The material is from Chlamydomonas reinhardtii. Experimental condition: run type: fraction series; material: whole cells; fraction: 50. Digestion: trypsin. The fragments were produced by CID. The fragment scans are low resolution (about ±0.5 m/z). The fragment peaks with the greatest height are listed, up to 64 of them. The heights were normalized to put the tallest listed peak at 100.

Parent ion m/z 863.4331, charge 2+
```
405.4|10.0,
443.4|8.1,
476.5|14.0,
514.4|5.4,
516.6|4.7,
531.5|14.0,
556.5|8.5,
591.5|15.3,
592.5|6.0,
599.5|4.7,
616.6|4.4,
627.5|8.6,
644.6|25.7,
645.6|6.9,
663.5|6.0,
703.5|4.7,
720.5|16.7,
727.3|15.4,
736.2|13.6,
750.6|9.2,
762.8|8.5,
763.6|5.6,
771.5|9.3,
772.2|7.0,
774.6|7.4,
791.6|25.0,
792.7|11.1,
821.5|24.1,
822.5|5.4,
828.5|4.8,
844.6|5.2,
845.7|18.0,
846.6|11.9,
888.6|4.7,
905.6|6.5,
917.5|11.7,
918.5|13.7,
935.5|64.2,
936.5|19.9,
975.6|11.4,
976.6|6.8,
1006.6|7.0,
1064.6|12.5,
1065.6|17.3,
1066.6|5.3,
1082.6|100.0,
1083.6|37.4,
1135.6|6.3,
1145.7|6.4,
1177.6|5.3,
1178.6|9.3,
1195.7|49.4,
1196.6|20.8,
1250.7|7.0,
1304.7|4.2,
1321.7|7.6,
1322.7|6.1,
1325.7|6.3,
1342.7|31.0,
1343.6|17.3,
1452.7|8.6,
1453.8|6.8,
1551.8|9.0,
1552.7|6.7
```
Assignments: 405.4 [y3 +MVR], 476.5 [y4 +A], 591.5 [y5 +D], 720.5 [y6 +E], 821.5 [y7 +T], 935.5 [y8 +N], 1082.6 [y9 +F], 1195.7 [y10 +L], 1342.7 [y11 +F], 736.2 [y12(2+) +Q], 771.5 [y13(2+) +A], 531.5 [b5], 644.6 [b6 +L], 791.6 [b7 +F], 905.6 [b8 +N], 1006.6 [b9 +T], 1135.6 [b10 +E], 1250.7 [b11 +D], 1321.7 [b12 +A], 1452.7 [b13 +M], 1551.8 [b14 +V], 703.5 [y6-17], 917.5 [y8-18], 918.5 [y8-17], 1064.6 [y9-18], 1065.6 [y9-17], 1177.6 [y10-18], 1178.6 [y10-17], 1325.7 [y11-17], 514.4 [b5-17], 627.5 [b6-17], 774.6 [b7-17], 888.6 [b8-17], 1304.7 [b12-17], 616.6 [a6], 592.5 [y5 13C], 645.6 [b6 13C], 792.7 [b7 13C], 822.5 [y7 13C], 936.5 [y8 13C], 1066.6 [y9-17 13C], 1083.6 [y9 13C], 1196.6 [y10 13C], 1322.7 [b12 13C], 1343.6 [y11 13C], 1552.7 [b14 13C]
Ranking:
#1 ALAQFLFNTEDAMVR: 99%
Molecular formula: C77H120N20O23S
Calculated mass: 1724.8556 Da
Error: -2.3 ppm
Share of listed intensity explained: 83%
Bond coverage: 13 of 14
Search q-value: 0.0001
Source protein: Clp R domain-containing protein (CHLRE_02g090850v5, A0A2K3E193)
Organism: Chlamydomonas reinhardtii
Measured neutral mass: 1724.852 Da
Order not shown by the fragments: A1-L2